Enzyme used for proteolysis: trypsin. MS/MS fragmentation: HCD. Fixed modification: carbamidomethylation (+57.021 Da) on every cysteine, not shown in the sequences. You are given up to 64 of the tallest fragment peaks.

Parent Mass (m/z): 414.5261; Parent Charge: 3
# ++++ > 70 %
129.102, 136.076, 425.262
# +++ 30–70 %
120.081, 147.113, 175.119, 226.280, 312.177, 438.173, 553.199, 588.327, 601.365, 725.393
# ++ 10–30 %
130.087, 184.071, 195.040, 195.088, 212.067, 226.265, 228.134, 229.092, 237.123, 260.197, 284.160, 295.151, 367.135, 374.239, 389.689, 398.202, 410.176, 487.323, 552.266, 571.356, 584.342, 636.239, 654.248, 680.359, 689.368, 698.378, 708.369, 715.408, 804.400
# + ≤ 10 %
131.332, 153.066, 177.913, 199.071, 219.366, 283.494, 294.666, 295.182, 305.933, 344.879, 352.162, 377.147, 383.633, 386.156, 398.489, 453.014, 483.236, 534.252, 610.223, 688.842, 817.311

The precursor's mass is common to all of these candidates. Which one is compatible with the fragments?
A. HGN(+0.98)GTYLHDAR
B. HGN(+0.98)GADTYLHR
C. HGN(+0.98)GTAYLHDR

Choose B, HGN(+0.98)GADTYLHR. b and y ions matched in the spectrum: 4 for A, 14 for B and 4 for C.

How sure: 90%
Peak identities:
ion	m/z
immonium Y	136.08
y_3	425.26
y_2	312.18
y_1	175.12
b_6	553.20
y_4	588.33
b_5	438.17
b_7	654.25
b_2	195.09
y_5	689.37
b_4^2+	184.07
y_6	804.40
y_2-17	295.15
b_4	367.14
a_5	410.18
b_7-18	636.24
y_4^2+	294.67
b_8	817.31